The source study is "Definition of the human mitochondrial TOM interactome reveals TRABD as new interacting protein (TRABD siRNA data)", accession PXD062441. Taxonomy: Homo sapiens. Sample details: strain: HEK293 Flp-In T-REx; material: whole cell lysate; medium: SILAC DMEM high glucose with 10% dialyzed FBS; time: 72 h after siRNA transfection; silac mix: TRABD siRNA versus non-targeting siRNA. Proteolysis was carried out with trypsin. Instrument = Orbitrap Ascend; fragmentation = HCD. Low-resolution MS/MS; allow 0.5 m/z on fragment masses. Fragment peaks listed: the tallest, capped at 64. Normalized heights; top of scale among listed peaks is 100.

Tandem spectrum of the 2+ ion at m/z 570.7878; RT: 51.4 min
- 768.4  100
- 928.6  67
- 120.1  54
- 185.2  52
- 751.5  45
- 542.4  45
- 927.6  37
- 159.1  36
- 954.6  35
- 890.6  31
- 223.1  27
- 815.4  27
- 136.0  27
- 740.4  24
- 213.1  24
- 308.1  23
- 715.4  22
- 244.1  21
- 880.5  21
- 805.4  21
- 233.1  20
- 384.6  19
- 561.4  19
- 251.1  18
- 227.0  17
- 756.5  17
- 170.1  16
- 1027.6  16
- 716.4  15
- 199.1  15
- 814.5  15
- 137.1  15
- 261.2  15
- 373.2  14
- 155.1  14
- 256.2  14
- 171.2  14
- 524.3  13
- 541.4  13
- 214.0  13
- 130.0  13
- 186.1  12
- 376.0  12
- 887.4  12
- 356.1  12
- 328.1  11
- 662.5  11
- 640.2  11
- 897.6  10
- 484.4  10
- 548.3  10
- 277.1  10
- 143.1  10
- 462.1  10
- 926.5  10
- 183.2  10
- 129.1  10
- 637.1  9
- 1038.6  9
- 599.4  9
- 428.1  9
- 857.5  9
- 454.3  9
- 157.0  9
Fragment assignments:
m/z 120.1: immonium F
m/z 185.2: y1
m/z 244.1: b2
m/z 373.2: b3
m/z 542.4: y4
m/z 599.4: b5
m/z 751.5: y6-NH3
m/z 768.4: y6
m/z 815.4: a7
m/z 880.5: y7-NH3
m/z 897.6: y7
m/z 954.6: y8
Suggested sequence: WGEPEPFLR[Label:13C(6)15N(4)]
Match confidence: very strong, 99%
Molecular formula: C48[13C]6H75N9[15N]4O14 | Calculated monoisotopic mass: 1139.5639 Da | Precursor error: -2.5 ppm | Matched intensity: 33% | Species: Homo sapiens | Precursor neutral mass: 1139.561 Da